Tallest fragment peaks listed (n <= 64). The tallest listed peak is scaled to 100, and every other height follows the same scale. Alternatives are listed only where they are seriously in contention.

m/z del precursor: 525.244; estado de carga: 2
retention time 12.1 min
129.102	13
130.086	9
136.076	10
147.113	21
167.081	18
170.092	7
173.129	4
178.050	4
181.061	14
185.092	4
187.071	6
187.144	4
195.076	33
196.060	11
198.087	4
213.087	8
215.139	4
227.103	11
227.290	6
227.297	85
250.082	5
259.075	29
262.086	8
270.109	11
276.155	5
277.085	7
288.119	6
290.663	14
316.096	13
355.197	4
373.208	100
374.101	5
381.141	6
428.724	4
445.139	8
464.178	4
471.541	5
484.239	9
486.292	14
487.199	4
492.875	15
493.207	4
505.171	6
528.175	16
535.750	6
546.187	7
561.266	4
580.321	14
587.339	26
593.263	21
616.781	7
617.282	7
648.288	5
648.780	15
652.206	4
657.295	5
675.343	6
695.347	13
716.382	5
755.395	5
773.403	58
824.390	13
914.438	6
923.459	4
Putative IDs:
1. EM[Oxidation]GETLPEK 99%
Modified residues: oxidation on M2 | Chemical formula: C43H72N10O18S | Theoretical neutral mass: 1048.4747 Da | Share of listed intensity explained: 43% | Backbone bonds with an ion: 7 of 8 | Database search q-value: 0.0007 | From protein: Low affinity immunoglobulin gamma Fc region receptor II-b (FCGR2B, P31994) | Protein positions: 263-271 | Protein's organism: Homo sapiens | Precursor neutral mass: 1048.473 Da | Residues the ladder does not order: E1-M2
Peak assignments:
129.102	13 [y1-H2O]
130.086	9 [y1-NH3]
136.076	10 [?]
147.113	21 [y1]
167.081	18 [?]
170.092	7 [?]
173.129	4 [?]
178.050	4 [?]
181.061	14 [?]
185.092	4 [?]
187.071	6 [?]
187.144	4 [?]
195.076	33 [?]
196.060	11 [?]
198.087	4 [?]
213.087	8 [b2-CH4SO]
215.139	4 [?]
227.103	11 [?]
227.290	6 [?]
227.297	85 [?]
250.082	5 [?]
259.075	29 [b2-H2O]
262.086	8 [?]
270.109	11 [b3-CH4SO]
276.155	5 [y2]
277.085	7 [b2]
288.119	6 [internal GET]
290.663	14 [?]
316.096	13 [b3-H2O]
355.197	4 [y3-H2O]
373.208	100 [y3]
374.101	5 [?]
381.141	6 [?]
428.724	4 [?]
445.139	8 [b4-H2O]
464.178	4 [?]
471.541	5 [?]
484.239	9 [?]
486.292	14 [y4]
487.199	4 [?]
492.875	15 [?]
493.207	4 [?]
505.171	6 [?]
528.175	16 [?]
535.750	6 [?]
546.187	7 [b5-H2O]
561.266	4 [?]
580.321	14 [?]
587.339	26 [y5]
593.263	21 [?]
616.781	7 [?]
617.282	7 [?]
648.288	5 [?]
648.780	15 [?]
652.206	4 [?]
657.295	5 [?]
675.343	6 [?]
695.347	13 [?]
716.382	5 [y6]
755.395	5 [y7-H2O]
773.403	58 [y7]
824.390	13 [?]
914.438	6 [?]
923.459	4 [?]

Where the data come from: Sample origin: Homo sapiens. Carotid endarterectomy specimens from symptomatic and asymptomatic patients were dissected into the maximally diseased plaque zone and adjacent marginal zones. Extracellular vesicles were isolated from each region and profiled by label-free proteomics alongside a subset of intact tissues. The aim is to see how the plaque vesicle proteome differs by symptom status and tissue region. The peptides come from proteins digested with trypsin. Instrument: Orbitrap Exploris 480 (fragmentation by HCD).